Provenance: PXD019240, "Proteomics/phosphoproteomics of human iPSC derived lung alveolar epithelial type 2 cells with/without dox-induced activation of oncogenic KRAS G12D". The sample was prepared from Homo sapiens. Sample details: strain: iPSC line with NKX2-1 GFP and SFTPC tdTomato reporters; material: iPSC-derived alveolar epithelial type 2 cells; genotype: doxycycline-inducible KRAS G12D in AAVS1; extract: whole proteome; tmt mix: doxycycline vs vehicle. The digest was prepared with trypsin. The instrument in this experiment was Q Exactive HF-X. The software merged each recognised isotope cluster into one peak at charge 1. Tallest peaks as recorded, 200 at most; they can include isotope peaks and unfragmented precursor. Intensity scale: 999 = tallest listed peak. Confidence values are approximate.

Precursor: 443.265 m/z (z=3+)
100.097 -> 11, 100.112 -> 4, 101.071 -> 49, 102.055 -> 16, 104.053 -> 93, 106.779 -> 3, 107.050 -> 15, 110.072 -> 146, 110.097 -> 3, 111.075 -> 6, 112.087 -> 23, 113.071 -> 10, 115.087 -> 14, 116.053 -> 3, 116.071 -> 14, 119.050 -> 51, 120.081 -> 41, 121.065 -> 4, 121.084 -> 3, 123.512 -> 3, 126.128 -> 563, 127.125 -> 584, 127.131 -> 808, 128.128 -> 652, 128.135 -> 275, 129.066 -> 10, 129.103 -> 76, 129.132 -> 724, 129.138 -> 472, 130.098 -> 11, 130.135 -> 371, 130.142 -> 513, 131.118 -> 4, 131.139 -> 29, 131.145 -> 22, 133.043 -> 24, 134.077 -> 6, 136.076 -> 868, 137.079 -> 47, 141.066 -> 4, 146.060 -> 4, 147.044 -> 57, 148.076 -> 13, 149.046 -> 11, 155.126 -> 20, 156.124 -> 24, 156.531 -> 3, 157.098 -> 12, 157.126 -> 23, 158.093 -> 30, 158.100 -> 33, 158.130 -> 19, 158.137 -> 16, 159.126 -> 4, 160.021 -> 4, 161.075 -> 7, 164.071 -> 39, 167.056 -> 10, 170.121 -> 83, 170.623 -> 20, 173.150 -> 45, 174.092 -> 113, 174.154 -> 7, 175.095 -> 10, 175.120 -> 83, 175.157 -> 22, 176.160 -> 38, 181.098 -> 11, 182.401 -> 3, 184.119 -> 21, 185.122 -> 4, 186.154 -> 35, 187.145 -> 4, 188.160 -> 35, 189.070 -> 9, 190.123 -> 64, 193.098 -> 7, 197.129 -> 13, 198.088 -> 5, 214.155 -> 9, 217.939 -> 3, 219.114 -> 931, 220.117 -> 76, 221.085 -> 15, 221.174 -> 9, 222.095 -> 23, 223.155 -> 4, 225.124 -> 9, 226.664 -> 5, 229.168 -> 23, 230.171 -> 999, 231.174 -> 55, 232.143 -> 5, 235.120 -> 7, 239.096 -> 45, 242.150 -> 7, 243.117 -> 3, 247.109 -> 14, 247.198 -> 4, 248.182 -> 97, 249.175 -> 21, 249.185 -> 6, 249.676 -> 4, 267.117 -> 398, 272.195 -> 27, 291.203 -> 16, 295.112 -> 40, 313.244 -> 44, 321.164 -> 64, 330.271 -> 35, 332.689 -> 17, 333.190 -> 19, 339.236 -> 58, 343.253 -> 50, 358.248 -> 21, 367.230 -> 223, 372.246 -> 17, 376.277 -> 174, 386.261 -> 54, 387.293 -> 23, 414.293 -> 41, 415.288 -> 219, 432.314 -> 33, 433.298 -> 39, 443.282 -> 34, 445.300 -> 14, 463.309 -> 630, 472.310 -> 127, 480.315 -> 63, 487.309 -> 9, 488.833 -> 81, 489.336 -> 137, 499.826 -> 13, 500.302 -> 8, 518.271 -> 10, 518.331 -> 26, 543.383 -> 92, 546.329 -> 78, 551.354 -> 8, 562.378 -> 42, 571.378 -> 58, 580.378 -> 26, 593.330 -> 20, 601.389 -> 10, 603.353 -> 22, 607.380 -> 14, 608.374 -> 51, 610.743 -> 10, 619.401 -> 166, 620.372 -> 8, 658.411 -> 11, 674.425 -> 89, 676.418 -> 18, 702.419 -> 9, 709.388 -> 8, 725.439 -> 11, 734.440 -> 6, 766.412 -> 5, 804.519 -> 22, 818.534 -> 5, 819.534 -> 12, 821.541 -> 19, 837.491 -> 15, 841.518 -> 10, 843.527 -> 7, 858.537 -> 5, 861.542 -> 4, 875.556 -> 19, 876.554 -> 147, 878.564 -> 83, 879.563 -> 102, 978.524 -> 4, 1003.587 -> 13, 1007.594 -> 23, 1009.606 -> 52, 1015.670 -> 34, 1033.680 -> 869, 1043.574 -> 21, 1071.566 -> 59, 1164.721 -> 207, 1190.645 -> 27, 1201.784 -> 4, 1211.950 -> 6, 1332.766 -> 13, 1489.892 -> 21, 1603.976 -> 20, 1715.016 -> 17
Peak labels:
y1 +K(tmt) 376.28
y2 +S 463.31
y3 +V 562.38
y4 +G 619.40
y5 2+ +K(tmt) 488.83
y6 +G 1033.68
y7 +M 1164.72
b2 +YM 295.11
b4 +GK(tmt) 709.39
b5 +G 766.41
y2-H2O 445.30
y2-H2O 2+ 223.16
y4-H2O 601.39
y5-NH3 2+ 480.32
y6-H2O 1015.67
a2 267.12
int. GK(tmt)G 472.31
int. MGK(tmt) 546.33
int. GK(tmt)GV 571.38
int. MGK(tmt)G 603.35
imm. M 104.05
imm. Y 136.08
intact tag 230.17
reporter ion 126.13
reporter ion 127.13
reporter ion 127.13
reporter ion 128.13
reporter ion 128.14
reporter ion 129.13
reporter ion 129.14
reporter ion 130.14
reporter ion 130.14
reporter ion 131.14
reporter ion 131.15
imm. Y M+1 137.08
intact tag M+1 231.17
Hits:
  YMGK(tmt)GVSK(tmt)	99%
Calculated monoisotopic mass: 1326.7735 Da | Bonds covered: 7 of 7 | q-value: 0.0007 | Species: Homo sapiens